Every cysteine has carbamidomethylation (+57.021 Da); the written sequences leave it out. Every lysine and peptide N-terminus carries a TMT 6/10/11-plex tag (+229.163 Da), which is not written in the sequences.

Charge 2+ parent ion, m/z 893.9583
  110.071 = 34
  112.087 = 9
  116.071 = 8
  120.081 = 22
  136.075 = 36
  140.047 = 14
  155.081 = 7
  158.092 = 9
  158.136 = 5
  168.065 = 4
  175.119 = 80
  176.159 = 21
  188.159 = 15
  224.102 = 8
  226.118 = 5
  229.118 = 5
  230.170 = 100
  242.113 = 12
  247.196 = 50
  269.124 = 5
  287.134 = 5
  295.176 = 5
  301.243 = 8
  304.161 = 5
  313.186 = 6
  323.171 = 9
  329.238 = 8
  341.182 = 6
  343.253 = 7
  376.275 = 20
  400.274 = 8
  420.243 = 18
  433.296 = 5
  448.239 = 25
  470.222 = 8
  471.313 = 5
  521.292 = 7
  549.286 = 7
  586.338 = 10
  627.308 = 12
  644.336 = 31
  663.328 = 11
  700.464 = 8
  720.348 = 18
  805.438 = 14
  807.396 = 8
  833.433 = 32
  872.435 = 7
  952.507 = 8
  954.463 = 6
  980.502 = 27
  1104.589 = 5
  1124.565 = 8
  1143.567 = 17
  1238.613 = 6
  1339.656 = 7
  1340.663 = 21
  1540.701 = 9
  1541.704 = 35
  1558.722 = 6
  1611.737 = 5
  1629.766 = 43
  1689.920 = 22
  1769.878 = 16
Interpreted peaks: {"y1": 175.119, "y2": 304.161, "y6": 644.336, "y7": 807.396, "y8": 954.463, "y10": 1124.565, "y11": 1238.613, "y12": 1339.656, "b1": 448.239, "b2": 549.286, "b3": 663.328, "b4": 720.348, "b5": 833.433, "b6": 980.502, "b7": 1143.567, "y1-NH3": 158.092, "y2-NH3": 287.134, "y6-NH3": 627.308, "a1": 420.243, "a2": 521.292, "a5": 805.438, "a6": 952.507, "int(PGS-H2O)": 224.102, "int(PGS)": 242.113, "int(PGSV)": 341.182, "int(PGSVE)": 470.222, "imm R-NH3": 112.087, "imm F": 120.081, "imm Y": 136.075, "intact tag": 230.170}
Proposed sequence: W[Dioxidation]TNGLFYPGSVER
Confidence in the match: probable
Backbone bonds with an ion: 9 of 12
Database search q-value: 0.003
Protein match: Tudor domain-containing protein (NEMVEDRAFT_v1g248415, A7T0X8)
Species: Nematostella vectensis
Order taken from the database: P8-V11

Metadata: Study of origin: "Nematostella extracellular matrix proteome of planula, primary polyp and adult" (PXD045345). Derived from Nematostella vectensis. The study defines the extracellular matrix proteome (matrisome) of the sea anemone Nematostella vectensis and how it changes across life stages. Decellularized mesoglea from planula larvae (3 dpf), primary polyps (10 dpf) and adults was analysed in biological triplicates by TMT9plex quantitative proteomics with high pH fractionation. Sample details: material: decellularized mesoglea (extracellular matrix). Protein cleavage by trypsin. Instrument for these spectra: Q Exactive.